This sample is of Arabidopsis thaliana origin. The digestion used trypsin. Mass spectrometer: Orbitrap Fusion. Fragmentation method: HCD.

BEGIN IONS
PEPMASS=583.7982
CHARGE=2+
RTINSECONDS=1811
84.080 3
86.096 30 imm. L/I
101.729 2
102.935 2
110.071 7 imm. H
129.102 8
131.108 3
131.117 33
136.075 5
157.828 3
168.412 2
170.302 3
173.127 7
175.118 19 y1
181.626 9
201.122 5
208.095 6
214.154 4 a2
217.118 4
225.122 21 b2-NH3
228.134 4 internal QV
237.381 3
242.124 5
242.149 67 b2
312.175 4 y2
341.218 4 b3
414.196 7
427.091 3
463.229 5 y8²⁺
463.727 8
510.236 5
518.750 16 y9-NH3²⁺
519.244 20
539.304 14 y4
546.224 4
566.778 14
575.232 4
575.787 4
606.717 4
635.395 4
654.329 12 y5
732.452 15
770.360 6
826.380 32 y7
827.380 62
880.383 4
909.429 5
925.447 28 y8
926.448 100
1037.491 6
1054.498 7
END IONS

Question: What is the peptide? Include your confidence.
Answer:
#1 LQVGDDLNHR - firm, 99%

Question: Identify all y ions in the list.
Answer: y1, y2, y4, y5, y7 and y8.

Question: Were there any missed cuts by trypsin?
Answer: Count: 0.

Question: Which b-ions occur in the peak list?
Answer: b2 and b3.